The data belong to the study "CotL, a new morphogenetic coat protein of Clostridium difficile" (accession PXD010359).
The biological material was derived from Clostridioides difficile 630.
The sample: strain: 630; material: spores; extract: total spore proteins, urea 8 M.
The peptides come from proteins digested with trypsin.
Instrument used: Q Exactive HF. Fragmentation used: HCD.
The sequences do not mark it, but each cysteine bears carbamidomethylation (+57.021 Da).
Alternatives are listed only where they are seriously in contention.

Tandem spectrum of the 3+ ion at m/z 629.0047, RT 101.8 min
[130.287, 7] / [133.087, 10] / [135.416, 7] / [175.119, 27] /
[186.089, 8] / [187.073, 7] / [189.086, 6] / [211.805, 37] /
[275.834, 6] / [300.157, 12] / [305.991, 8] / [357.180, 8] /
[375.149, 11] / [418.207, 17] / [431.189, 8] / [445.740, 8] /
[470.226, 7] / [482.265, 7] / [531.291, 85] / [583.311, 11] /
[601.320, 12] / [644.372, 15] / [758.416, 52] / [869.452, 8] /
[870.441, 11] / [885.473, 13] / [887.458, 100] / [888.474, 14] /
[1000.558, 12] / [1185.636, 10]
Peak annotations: 175.119 y(1) +R, 418.207 y(3) +NE, 531.291 y(4) +I, 644.372 y(5) +I, 758.416 y(6) +N, 887.458 y(7) +E, 1000.558 y(8) +I, 1185.636 y(10) +NA, 189.086 b(2) +TS, 375.149 b(4) +GE, 601.320 b(6) +IL, 885.473 b(9) +VNA, 869.452 y(7)-18, 870.441 y(7)-17, 470.226 b(5)-18, 583.311 b(6)-18, 186.089 internal NA, 187.073 internal GE, 300.157 internal GEI, 357.180 internal IEN
Likeliest peptide: TSGEILVNAIENIINER
Match confidence: 99%
Error: -1.6 ppm
Matched intensity: 79%
Cleavages seen: 11 of 16
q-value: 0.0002
Taxon: Clostridioides difficile
Order not fixed by the main ion series: T1-S2, G3-E4, N8-A9, N15-E16